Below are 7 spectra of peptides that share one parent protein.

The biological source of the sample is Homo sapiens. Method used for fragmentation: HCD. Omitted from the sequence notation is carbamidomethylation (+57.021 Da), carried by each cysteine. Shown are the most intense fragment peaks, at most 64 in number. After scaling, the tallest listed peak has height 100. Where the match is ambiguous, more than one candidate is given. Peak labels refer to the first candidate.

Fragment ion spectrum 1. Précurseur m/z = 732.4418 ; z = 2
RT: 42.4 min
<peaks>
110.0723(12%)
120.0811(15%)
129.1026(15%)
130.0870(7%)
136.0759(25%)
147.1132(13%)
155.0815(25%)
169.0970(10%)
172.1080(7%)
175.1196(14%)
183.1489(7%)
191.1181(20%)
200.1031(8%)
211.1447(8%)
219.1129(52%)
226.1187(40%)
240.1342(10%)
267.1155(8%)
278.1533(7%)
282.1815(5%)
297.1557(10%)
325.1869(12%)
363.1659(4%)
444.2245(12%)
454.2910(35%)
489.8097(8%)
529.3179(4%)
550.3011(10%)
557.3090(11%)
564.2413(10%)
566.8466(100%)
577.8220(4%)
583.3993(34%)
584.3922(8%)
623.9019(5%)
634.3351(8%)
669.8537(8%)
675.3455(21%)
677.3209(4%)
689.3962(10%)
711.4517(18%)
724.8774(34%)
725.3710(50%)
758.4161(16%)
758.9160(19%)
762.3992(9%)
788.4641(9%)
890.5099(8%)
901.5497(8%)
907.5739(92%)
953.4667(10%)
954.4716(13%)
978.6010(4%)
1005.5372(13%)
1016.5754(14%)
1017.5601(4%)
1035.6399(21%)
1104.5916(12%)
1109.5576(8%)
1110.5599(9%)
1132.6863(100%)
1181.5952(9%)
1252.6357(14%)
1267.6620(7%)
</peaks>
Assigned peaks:
175.12  y1 +R
583.40  y5
711.45  y6 +Q
907.57  y8 +PV
454.29  y8++
489.81  y9++ +A
1035.64  y10 +G
1132.69  y11 +P
566.85  y11++
219.11  b2 +AF
557.31  b6
191.12  a2
529.32  a6
155.08  PG internal
169.10  AP internal
183.15  IP-CO internal
211.14  IP internal
226.12  QP internal
325.19  PVQ internal
550.30  PGAPVQ internal
120.08  imm(F)
Ranked matches: {"AFIPGAPVQPVVLR": 0.99}

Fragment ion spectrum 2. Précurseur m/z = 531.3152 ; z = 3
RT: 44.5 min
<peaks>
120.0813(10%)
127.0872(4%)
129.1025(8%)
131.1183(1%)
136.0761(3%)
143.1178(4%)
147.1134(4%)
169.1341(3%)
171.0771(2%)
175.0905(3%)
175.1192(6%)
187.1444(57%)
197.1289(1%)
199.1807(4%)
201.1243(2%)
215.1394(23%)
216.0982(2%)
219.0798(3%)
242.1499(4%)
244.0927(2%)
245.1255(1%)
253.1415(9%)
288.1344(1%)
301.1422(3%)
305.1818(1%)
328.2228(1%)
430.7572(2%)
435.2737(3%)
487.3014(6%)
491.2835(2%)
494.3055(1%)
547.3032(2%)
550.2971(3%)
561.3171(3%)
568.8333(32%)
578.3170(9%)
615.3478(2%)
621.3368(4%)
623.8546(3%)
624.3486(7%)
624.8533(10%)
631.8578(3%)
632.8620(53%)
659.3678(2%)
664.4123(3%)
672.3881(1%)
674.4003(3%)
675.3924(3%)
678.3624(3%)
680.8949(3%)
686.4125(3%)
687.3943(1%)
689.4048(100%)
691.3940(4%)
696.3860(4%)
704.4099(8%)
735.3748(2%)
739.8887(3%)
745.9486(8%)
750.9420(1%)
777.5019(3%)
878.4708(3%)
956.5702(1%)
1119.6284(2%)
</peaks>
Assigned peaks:
175.12  y1 +R
704.41  y6
430.76  y7++ +R
487.30  y8++ +I
568.83  y9++ +Y
632.86  y10++ +Q
689.40  y11++ +I
745.95  y12++ +L
215.14  b2 +TL
328.22  b3 +I
245.13  y2-NH3
956.57  y8-NH3
1119.63  y9-NH3
623.85  y10-H2O++
624.35  y10-NH3++
680.89  y11-NH3++
197.13  b2-H2O
187.14  a2
242.15  IQ internal
561.32  QYIR internal
120.08  imm(F)
136.08  imm(Y)
624.85  y10-NH3++ M+1
Ranked matches: {"TLIQYIRPVFVSR": 0.99}

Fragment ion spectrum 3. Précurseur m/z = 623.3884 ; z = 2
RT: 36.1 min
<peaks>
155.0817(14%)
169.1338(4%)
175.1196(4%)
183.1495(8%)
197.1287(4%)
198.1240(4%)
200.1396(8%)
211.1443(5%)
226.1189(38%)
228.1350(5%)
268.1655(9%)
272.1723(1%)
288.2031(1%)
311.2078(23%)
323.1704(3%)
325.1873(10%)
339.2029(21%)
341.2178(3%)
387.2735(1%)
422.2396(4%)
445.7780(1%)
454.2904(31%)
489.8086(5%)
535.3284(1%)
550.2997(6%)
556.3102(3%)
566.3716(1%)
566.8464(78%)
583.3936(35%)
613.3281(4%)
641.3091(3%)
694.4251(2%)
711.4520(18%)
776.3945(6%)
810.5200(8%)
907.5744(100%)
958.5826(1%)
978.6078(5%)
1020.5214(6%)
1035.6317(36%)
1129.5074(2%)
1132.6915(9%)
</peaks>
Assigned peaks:
175.12  y1 +R
288.20  y2 +L
387.27  y3 +V
583.39  y5 +PV
711.45  y6 +Q
810.52  y7 +V
907.57  y8 +P
454.29  y8++
978.61  y9 +A
489.81  y9++
1035.63  y10 +G
1132.69  y11 +P
566.85  y11++
211.14  b2 +IP
268.17  b3 +G
339.20  b4 +A
535.33  b6 +PV
566.37  y5-NH3
694.43  y6-NH3
445.78  y8-NH3++
183.15  a2
311.21  a4
155.08  PG internal
169.13  PV-CO internal
197.13  PV internal
198.12  QP-CO internal
200.14  VQ-CO internal
226.12  QP internal
228.14  VQ internal
323.17  PGAP internal
325.19  PVQ internal
422.24  PVQP internal
550.30  PGAPVQ internal
Ranked matches: {"IPGAPVQPVVLR": 0.99}

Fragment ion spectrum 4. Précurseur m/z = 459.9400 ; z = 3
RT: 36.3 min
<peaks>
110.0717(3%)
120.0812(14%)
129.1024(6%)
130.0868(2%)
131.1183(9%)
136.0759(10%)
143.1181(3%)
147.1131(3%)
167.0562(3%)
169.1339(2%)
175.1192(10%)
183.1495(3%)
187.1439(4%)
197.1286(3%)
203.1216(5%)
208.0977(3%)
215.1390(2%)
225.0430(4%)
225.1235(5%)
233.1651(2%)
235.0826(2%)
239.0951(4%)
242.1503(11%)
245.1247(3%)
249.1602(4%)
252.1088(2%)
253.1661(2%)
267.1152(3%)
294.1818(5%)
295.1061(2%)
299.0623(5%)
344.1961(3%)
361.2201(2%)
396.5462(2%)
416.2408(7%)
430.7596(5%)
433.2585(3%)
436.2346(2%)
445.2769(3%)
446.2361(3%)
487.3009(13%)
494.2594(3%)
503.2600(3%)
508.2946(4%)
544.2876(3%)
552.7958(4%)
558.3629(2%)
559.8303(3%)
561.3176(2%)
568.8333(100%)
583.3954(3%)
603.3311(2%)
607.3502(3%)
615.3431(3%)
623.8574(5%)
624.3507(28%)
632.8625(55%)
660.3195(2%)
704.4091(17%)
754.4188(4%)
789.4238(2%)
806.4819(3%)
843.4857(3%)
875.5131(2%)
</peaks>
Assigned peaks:
175.12  y1 +R
361.22  y3 +VS
704.41  y6 +PVF
430.76  y7++ +R
487.30  y8++ +I
568.83  y9++ +Y
632.86  y10++ +Q
242.15  b2 +IQ
245.12  y2-NH3
344.20  y3-NH3
843.49  y7-NH3
559.83  y9-H2O++
623.86  y10-H2O++
624.35  y10-NH3++
225.12  b2-NH3
754.42  b6-NH3
169.13  PV-CO internal
197.13  PV internal
433.26  YIR internal
561.32  QYIR internal
120.08  imm(F)
136.08  imm(Y)
Ranked matches: {"IQYIRPVFVSR": 0.99}

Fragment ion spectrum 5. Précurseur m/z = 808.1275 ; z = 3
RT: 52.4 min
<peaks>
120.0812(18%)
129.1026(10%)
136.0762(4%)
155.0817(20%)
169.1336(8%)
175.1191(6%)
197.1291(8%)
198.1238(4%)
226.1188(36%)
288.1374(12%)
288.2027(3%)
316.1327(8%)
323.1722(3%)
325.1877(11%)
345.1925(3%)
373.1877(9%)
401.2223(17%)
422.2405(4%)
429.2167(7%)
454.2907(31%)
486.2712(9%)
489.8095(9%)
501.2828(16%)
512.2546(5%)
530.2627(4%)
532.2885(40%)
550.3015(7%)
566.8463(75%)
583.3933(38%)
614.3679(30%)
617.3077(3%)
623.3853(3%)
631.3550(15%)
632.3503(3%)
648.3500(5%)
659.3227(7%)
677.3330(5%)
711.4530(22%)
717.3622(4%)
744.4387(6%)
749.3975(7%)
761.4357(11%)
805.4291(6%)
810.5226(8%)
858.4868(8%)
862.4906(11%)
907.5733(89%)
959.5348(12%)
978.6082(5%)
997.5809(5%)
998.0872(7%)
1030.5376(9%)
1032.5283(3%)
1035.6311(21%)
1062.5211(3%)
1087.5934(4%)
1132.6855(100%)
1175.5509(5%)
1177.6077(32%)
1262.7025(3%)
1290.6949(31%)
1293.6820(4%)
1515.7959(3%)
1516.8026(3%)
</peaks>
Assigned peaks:
175.12  y1 +R
288.20  y2 +L
583.39  y5 +PVV
711.45  y6 +Q
810.52  y7 +V
907.57  y8 +P
454.29  y8++
978.61  y9 +A
489.81  y9++
1035.63  y10 +G
1132.69  y11 +P
566.85  y11++
623.39  y12++ +I
997.58  y19++
316.13  b2 +[Acetyl]-CL
429.22  b3 +I
530.26  b4 +T
677.33  b5 +F
805.43  b6 +K
1030.54  b9 +PGA
1177.61  b10 +F
1290.69  b11 +I
1515.80  b14 +PGA
512.25  b4-H2O
659.32  b5-H2O
749.40  b14-H2O++
288.14  a2
401.22  a3
1262.70  a11
155.08  PG internal
169.13  PV-CO internal
197.13  PV internal
198.12  QP-CO internal
226.12  QP internal
323.17  PGAP internal
325.19  PVQ internal
373.19  PGAF internal
422.24  PVQP internal
486.27  PGAFI internal
550.30  PGAPVQ internal
120.08  imm(F)
998.09  y19++ M+1
1516.80  b14 M+1
Ranked matches: {"[Acetyl]-CLITFKPGAFIPGAPVQPVVLR": 0.99}

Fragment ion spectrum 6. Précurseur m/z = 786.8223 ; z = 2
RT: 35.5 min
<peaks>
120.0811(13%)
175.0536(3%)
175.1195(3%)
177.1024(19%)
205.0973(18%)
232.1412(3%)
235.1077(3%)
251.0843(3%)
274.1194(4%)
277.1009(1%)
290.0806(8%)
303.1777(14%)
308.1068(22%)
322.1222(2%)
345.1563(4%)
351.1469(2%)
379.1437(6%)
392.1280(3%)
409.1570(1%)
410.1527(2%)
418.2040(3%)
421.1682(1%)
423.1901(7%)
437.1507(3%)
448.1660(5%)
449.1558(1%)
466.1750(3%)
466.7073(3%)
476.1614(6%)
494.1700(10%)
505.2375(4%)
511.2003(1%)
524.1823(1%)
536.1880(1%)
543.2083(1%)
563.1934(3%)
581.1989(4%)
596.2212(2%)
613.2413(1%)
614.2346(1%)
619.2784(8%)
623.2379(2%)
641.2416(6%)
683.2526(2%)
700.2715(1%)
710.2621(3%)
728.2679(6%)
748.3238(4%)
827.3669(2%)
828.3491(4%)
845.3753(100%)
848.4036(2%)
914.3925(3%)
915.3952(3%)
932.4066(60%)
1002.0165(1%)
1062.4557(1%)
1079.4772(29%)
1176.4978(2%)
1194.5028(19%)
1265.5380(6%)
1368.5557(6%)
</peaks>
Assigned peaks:
175.12  y1 +R
232.14  y2 +G
303.18  y3 +A
418.20  y4 +D
505.24  y5 +S
619.28  y6 +N
748.32  y7 +E
845.38  y8 +P
423.19  y8++
932.41  y9 +S
466.71  y9++
1079.48  y10 +F
1194.50  y11 +D
1265.54  y12 +A
308.11  b2 +FC
379.14  b3 +A
494.17  b4 +D
641.24  b5 +F
728.27  b6 +S
827.37  y8-H2O
828.35  y8-NH3
914.39  y9-H2O
1062.46  y10-NH3
1176.50  y11-H2O
476.16  b4-H2O
710.26  b6-H2O
351.15  a3
466.18  a4
613.24  a5
700.27  a6
235.11  FS internal
543.21  PENSD internal
120.08  imm(F)
915.40  y9-H2O M+1
Ranked matches: {"FCADFSPENSDAGR": 0.99}

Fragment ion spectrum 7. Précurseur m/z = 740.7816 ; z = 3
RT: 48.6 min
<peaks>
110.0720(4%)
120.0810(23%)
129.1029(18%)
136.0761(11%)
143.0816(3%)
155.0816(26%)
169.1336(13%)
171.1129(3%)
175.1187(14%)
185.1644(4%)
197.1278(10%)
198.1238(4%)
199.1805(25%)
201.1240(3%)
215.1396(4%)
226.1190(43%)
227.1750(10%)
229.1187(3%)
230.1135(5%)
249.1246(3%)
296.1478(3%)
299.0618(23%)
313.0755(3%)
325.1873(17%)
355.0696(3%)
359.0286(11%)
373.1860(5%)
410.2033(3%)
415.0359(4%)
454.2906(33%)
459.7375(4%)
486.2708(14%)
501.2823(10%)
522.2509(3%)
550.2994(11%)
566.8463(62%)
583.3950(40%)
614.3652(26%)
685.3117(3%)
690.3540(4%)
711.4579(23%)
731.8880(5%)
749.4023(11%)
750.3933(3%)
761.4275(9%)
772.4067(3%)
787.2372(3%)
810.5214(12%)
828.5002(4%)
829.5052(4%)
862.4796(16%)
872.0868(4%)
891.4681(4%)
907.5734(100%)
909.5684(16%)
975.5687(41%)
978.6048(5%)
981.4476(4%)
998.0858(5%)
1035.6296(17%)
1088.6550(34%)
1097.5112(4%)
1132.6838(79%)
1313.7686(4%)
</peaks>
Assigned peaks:
175.12  y1 +R
583.40  y5
711.46  y6 +Q
810.52  y7 +V
907.57  y8 +P
454.29  y8++
978.60  y9 +A
1035.63  y10 +G
1132.68  y11 +P
566.85  y11++
227.18  b2 +LI
828.50  b8
975.57  b9 +F
1088.66  b10 +I
1313.77  b13 +PGA
199.18  a2
155.08  PG internal
169.13  PV-CO internal
197.13  PV internal
198.12  QP-CO internal
215.14  IT internal
226.12  QP internal
249.12  TF internal
325.19  PVQ internal
373.19  PGAF internal
486.27  PGAFI internal
550.30  PGAPVQ internal
120.08  imm(F)
829.51  b8 M+1
Ranked matches: {"LITFKPGAFIPGAPVQPVVLR": 0.99}

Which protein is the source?
Lysophosphatidylcholine acyltransferase 1 (LPCAT1, Q8NF37).

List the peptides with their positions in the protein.
TLIQYIRPVFVSR (165-177), IQYIRPVFVSR (167-177), CLITFKPGAFIPGAPVQPVVLR (216-237), LITFKPGAFIPGAPVQPVVLR (217-237), AFIPGAPVQPVVLR (224-237), IPGAPVQPVVLR (226-237), FCADFSPENSDAGR (513-526).

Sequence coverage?
Residues covered: 49; residues in the protein: 534; coverage: 9%.